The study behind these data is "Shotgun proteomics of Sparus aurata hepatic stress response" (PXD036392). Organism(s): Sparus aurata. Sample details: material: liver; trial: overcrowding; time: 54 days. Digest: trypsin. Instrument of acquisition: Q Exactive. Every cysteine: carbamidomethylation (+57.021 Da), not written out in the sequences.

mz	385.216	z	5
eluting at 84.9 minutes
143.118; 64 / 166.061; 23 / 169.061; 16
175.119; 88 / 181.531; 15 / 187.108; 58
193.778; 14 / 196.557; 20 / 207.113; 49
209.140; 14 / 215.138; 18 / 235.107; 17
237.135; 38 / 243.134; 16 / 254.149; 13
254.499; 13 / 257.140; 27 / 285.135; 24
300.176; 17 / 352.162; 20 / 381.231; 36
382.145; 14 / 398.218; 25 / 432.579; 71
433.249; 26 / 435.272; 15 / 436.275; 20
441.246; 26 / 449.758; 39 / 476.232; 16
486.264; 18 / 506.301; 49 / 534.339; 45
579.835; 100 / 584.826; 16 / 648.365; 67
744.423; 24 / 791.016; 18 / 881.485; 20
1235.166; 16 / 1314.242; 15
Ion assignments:
175.119,y1
209.140,internal VH-CO
215.138,a2
237.135,internal VH
243.134,b2
257.140,internal HF-CO
285.135,internal HF
300.176,y7 3+
352.162,internal DVH
381.231,y6 2+
398.218,internal HFI
432.579,y10 3+
441.246,y7-NH3 2+
449.758,y7 2+
506.301,y8 2+
579.835,y9 2+
648.365,y10 2+
744.423,y6-NH3
881.485,y7-NH3
Rank 1: IEGLDVHFIHVRPPHR
Match confidence: high, 90%
Modified residues: none | Calculated monoisotopic mass: 1921.0435 Da | Bonds covered: 7 of 15 | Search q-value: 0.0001 | Order not fixed by the main ion series: I1-E2, G3-V6, V11-H15